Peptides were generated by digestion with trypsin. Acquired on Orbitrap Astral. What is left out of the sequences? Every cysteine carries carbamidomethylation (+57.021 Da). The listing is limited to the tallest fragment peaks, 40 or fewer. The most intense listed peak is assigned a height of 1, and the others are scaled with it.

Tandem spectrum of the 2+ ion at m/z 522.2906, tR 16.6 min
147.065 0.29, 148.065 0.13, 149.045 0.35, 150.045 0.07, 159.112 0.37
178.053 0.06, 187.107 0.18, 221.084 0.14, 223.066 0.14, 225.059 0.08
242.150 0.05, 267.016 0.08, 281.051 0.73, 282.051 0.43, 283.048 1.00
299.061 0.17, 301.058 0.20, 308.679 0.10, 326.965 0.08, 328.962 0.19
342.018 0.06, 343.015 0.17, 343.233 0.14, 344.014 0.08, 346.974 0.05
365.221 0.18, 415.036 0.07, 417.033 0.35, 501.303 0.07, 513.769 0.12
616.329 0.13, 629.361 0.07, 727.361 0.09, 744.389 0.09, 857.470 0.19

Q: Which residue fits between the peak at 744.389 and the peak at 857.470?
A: The step is 113.081; leucine or isoleucine (L/I) has residue mass 113.084 and matches it.

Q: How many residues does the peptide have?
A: Residues: 10.

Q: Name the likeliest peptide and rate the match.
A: SVLQDGTPVK, 0.99

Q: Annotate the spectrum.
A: 159.112 = a(2) | 187.107 = b(2) | 242.150 = y(5)-H2O^2+ | 343.233 = y(3) | 501.303 = y(5) | 616.329 = y(6) | 727.361 = y(7)-NH3 | 744.389 = y(7) | 857.470 = y(8)

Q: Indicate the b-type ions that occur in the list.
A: b2.

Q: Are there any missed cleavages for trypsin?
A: Count: 0.

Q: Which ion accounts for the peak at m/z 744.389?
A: m/z 744.389 = y(7); the last 7 residues (QDGTPVK), charge 1+.

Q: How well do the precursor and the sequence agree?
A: By calculation the m/z is 522.2902, which means an error of +0.7 ppm.